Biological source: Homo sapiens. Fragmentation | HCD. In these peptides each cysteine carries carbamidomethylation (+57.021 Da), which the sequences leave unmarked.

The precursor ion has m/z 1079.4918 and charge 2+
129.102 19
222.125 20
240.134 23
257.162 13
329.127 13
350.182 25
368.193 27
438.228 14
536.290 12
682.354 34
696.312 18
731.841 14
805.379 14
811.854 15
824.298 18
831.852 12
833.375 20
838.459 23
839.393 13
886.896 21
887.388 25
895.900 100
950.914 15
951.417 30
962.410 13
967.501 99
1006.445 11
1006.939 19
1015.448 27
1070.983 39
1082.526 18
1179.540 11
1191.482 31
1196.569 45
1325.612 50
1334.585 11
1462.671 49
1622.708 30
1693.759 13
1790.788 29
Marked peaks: 438.228 is y3 +YQK, 682.354 is y5 +PF, 838.459 is y6 +R, 967.501 is y7 +E, 1082.526 is y8 +D, 1196.569 is y9 +N, 1325.612 is y10 +E, 1462.671 is y11 +H, 731.841 is y11++, 1622.708 is y12 +C, 811.854 is y12++, 1693.759 is y13 +A, 1790.788 is y14 +P, 895.900 is y14++, 240.134 is b2 +(pyro)-QK, 368.193 is b3 +Q, 536.290 is b5 +PA, 696.312 is b6 +C, 833.375 is b7 +H, 962.410 is b8 +E, 1191.482 is b10 +ND, 1006.445 is b16++, 129.102 is y1-H2O, 257.162 is y2-H2O, 1179.540 is y9-NH3, 886.896 is y14-H2O++, 887.388 is y14-NH3++, 950.914 is y15-H2O++, 951.417 is y15-NH3++, 222.125 is b2-H2O, 350.182 is b3-H2O, 805.379 is a7, 1070.983 is precursor-NH3++, 329.127 is PAC internal, 1006.939 is b16++ 13C
Best candidate: (pyro)-QKQPACHENDERPFYQK
P(correct): 99%
Modifications: cyclisation to pyroglutamate on the N-terminus
Molecular formula: C93H136N28O30S
Explained intensity: 92%
Taxon: Homo sapiens